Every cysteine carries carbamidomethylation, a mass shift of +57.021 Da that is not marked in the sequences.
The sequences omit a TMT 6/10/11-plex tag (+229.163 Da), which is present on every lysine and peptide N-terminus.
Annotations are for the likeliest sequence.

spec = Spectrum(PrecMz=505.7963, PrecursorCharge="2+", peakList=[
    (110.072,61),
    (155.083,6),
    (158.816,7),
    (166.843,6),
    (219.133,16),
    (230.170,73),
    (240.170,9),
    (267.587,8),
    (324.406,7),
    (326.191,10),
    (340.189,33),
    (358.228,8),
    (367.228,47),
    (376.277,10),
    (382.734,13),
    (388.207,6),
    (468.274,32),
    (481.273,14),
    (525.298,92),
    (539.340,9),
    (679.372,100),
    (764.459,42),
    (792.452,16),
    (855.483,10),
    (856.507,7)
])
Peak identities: 219.133 -> y2 +LS, 367.228 -> b1 +H, 468.274 -> b2 +T, 525.298 -> b3 +G, 679.372 -> b5 +PG, 340.189 -> b5²⁺, 792.452 -> b6 +I, 764.459 -> a6, 155.083 -> internal GP, 110.072 -> Imm-H, 230.170 -> tag ion
Interpretation: HTGPGILS (prob. 80%) or HTGPGLLS (prob. 15%)
These differ only by I and L, which have the same mass.

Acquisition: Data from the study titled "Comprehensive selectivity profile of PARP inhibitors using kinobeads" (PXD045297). In terms of species, the sample is from Homo sapiens. The sample: material: lysate mix of HEK293, K-562, HepG2 cells and placenta; method: kinobeads pull-down, TMT labelled. Protein cleavage by trypsin.